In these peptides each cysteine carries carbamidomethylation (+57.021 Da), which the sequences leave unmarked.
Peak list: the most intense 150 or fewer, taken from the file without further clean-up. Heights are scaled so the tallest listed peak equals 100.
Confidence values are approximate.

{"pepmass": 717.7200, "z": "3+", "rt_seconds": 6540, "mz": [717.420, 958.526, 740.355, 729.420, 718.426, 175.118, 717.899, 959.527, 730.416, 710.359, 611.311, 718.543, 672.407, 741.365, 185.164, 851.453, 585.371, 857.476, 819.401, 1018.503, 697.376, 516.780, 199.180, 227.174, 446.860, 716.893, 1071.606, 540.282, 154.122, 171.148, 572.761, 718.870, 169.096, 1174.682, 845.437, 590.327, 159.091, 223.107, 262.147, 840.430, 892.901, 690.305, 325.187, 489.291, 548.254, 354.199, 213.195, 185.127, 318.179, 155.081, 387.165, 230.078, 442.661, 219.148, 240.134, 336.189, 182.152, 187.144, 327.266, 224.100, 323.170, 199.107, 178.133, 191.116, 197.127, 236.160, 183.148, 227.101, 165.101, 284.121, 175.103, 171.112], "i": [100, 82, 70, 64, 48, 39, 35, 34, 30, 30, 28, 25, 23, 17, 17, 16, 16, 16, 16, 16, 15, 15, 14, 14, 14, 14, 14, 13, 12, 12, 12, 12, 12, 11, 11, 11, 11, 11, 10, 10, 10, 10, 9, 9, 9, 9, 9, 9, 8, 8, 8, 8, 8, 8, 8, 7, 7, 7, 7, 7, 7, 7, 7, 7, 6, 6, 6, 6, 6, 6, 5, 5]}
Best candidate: [+42.0106]-PTLWAEPGSVITQGSPVTLR (99%)
Chemical formula: C97H155N25O30 | Theoretical neutral mass: 2150.1372 Da | Mass error: +0.5 ppm | Explained intensity: 45% | Cleavages seen: 11 of 19 | Stretches of unproven order: P1-L3, P7-V10, P16-L19
Ions assigned:
y9: 958.526
b6: 740.355
y7: 729.420
y1: 175.118
y9 M+1: 959.527
y7 M+1: 730.416
b5: 611.311
y6: 672.407
b6 M+1: 741.365
y5: 585.371
y8: 857.476
b7-H2O: 819.401
y10: 1071.606
b4: 540.282
Imm-W: 159.091
b2-H2O: 223.107
b3: 354.199
internal-PG: 155.081
internal-WAE: 387.165
b3-H2O: 336.189
internal-EP-CO: 199.107
internal-PV: 197.127
internal-EP: 227.101
internal-EPG: 284.121

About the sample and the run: The sample was obtained from Homo sapiens. Conditions of this sample: material: monocyte culture supernatant (secretome); method: SDS-PAGE in-gel digest, nanoLC-MS/MS Q Exactive HCD, label-free. The digest was prepared with trypsin. Precursors were fragmented using HCD.